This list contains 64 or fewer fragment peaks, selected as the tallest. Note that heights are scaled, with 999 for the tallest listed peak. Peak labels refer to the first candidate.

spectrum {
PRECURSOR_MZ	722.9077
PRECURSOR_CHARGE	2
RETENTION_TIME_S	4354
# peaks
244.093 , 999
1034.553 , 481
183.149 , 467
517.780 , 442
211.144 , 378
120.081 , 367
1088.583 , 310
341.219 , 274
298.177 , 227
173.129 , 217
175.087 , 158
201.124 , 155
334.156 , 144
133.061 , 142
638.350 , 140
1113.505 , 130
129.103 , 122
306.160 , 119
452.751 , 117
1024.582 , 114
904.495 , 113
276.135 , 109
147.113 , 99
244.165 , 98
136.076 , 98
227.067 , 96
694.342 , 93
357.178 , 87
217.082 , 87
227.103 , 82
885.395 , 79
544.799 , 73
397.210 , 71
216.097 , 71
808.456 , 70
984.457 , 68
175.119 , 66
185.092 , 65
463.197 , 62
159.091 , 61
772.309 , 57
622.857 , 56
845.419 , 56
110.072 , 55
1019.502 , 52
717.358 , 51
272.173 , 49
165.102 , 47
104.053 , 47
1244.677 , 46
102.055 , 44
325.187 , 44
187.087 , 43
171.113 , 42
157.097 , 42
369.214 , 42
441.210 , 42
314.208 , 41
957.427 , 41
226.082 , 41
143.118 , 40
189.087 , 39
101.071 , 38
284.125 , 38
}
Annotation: 147.113 (y1 +K); 244.165 (y2 +P); 341.219 (y3 +P); 638.350 (y6 +PAE); 808.456 (y8 +GL); 1034.553 (y10 +PE); 517.780 (y10^2); 201.124 (b2 +SL); 298.177 (b3 +P); 129.103 (y1-H2O); 173.129 (a2); 284.125 (PEG internal); 397.210 (LPEG internal); 102.055 (immonium E)
Call: SLPLPEGLPAEPPK
Confidence: 99%
Modified residues: none; Theoretical neutral mass: 1443.7973 Da; Mass error: +2.4 ppm; Cleavages seen: 8 of 13; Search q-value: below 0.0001; From protein: Proline-rich transmembrane protein 3 (Prrt3, Q6PE13); Taxon: Mus musculus; Order taken from the database: S1-L2, P5-E6, G7-L8, P9-E11

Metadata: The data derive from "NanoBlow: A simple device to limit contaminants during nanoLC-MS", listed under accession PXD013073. Sample from Mus musculus. Whole mouse brain lysed in SDC, reduced/alkylated, trypsin digested, HLB-SPE cleanup; Easy-nLC 1000 with 7 cm C18-AQ column, 12 or 120 min gradients, Q Exactive positive mode, top-15 DDA HCD. Experimental condition: material: brain tryptic digest; dose: 100 ng peptide injected. Proteins were subjected to digestion with trypsin. Fragmentation was carried out by HCD, with Q Exactive as the instrument.